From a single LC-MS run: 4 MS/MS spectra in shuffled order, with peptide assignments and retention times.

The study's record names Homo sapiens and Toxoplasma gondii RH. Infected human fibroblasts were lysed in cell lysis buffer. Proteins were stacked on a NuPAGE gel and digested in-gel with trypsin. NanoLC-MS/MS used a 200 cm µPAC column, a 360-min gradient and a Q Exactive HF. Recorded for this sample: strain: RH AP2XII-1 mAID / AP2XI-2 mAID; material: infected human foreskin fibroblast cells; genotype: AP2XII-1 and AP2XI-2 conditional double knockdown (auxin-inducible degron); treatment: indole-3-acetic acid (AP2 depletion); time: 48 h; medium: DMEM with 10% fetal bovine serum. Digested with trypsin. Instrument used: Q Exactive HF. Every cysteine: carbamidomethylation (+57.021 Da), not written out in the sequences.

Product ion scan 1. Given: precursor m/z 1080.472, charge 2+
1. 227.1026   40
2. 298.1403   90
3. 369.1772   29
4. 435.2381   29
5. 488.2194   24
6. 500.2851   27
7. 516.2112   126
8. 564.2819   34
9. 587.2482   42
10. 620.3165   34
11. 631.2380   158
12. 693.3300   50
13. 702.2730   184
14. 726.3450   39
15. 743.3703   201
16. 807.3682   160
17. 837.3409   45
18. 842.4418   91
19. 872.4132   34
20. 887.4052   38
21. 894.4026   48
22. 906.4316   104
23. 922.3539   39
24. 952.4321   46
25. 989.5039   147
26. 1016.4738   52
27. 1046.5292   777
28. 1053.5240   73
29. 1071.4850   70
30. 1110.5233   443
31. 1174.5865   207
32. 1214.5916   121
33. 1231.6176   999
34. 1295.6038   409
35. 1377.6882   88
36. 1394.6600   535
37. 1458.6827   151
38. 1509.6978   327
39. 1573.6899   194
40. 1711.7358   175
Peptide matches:
1) APEAW[+31.9898]DYGQGFVNEEM[+15.9949]IR	90%
Peak identities:
435.2381: y3
564.2819: y4
693.3300: y5
807.3682: y6
906.4316: y7
1110.5233: y9
1295.6038: y11
1458.6827: y12
1573.6899: y13
298.1403: b3
369.1772: b4
587.2482: b5
702.2730: b6
922.3539: b8
500.2851: y4-CH4SO
743.3703: y6-CH4SO
842.4418: y7-CH4SO
989.5039: y8-CH4SO
1046.5292: y9-CH4SO
1174.5865: y10-CH4SO
1509.6978: y13-CH4SO
516.2112: PEAW[+31.9898] internal
631.2380: PEAW[+31.9898]D internal
Eluted at 127.9 min

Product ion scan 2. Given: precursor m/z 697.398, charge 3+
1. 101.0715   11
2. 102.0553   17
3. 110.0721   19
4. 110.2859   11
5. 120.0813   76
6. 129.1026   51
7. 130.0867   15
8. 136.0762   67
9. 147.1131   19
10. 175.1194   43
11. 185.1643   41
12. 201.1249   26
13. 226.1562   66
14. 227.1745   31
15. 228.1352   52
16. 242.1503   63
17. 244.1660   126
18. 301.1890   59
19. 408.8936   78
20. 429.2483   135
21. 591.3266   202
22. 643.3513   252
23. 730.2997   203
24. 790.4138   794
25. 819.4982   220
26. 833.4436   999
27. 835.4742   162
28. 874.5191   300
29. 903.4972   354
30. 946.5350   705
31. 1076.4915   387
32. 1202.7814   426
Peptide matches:
1) TAHAPLIELLQIFVN[+0.9840]QGPK	98%
Peak identities:
147.1131: y1
244.1660: y2
301.1890: y3
429.2483: y4
643.3513: y6
790.4138: y7
903.4972: y8
591.3266: b6
833.4436: b8
946.5350: b9
129.1026: y1-H2O
130.0867: y1-NH3
226.1562: y2-H2O
227.1745: LI internal
242.1503: LQ internal
101.0715: imm(Q)
102.0553: imm(E)
110.0721: imm(H)
120.0813: imm(F)
Eluted at 380.7 min

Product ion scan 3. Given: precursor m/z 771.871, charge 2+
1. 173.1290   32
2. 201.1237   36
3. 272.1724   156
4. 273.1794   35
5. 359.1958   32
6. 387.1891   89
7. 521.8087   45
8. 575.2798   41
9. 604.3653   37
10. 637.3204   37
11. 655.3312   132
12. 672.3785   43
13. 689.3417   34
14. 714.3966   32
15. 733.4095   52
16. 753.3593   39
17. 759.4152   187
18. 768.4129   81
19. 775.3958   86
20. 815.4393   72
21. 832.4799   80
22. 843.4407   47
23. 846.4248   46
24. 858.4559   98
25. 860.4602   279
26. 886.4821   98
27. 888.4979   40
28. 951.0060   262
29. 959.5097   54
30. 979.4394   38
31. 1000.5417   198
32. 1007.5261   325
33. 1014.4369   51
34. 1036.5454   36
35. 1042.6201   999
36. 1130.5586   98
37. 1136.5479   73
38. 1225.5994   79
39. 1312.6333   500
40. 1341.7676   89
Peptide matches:
1) VMSW[+31.9898]FTSAQNAIR	90%
Peak identities:
672.3785: y6
759.4152: y7
860.4602: y8
1007.5261: y9
1225.5994: y10
1312.6333: y11
843.4407: y8-NH3
Eluted at 129.0 min

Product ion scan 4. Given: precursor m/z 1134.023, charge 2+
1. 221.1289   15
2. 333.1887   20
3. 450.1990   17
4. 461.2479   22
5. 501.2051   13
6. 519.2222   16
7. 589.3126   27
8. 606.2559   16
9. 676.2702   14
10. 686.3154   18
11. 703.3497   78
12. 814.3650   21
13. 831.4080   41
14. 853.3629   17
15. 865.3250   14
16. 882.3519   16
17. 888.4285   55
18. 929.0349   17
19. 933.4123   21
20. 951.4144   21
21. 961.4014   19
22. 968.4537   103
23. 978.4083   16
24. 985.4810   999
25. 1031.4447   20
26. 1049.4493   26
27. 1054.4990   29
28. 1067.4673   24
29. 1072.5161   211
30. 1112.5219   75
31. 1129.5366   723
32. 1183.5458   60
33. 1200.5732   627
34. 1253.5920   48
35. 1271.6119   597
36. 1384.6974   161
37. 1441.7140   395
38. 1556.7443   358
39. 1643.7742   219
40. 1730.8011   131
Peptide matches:
1) TFNSSSSN[+0.9840]GLAAGSPGQNQQTGR	99%
Peak identities:
333.1887: y3
461.2479: y4
703.3497: y6
831.4080: y7
888.4285: y8
985.4810: y9
1072.5161: y10
1129.5366: y11
1200.5732: y12
1271.6119: y13
1384.6974: y14
1441.7140: y15
1556.7443: y16
1643.7742: y17
1730.8011: y18
450.1990: b4
1067.4673: b11
968.4537: y9-NH3
1054.4990: y10-H2O
1183.5458: y12-NH3
1253.5920: y13-H2O
519.2222: b5-H2O
606.2559: b6-H2O
1049.4493: b11-H2O
221.1289: a2
Eluted at 50.1 min